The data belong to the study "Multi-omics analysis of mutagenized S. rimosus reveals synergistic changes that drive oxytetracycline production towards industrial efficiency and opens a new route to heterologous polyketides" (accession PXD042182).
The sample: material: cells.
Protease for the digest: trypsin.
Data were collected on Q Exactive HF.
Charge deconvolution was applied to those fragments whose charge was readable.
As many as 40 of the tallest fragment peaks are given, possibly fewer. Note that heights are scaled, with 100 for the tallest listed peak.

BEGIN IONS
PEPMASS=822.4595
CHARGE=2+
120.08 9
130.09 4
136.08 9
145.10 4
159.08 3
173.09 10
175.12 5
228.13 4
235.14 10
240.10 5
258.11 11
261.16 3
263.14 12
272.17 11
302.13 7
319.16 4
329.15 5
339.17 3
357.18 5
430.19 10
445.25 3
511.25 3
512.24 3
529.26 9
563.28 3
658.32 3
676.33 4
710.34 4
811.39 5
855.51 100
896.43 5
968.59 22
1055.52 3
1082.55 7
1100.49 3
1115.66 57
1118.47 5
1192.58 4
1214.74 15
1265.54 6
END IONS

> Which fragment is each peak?
175.12 is y1+ | 445.25 is y5+ | 855.51 is y9+ | 968.59 is y10+ | 1115.66 is y11+ | 1214.74 is y12+ | 173.09 is b2+ | 302.13 is b3+ | 430.19 is b4+ | 529.26 is b5+ | 676.33 is b6+ | 511.25 is b5-H2O+ | 512.24 is b5-NH3+ | 658.32 is b6-H2O+ | 145.10 is a2+ | 228.13 is internal-QV | 240.10 is internal-EQ-H2O | 258.11 is internal-EQ | 329.15 is internal-AEQ | 339.17 is internal-EQV-H2O | 357.18 is internal-EQV | 120.08 is imm(F)

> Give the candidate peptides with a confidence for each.
  TAEQVFIPLTVGGGVR, probability 0.99

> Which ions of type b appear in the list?
b2, b3, b4, b5 and b6.

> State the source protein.
Imidazole glycerol phosphate synthase subunit HisF (hisF, A0ABY3ZAU6), residues 70 to 85.

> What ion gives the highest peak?
m/z 855.51 is y9+: the last 9 residues (PLTVGGGVR), charge 1+.

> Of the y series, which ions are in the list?
y1, y5, y9, y10, y11 and y12.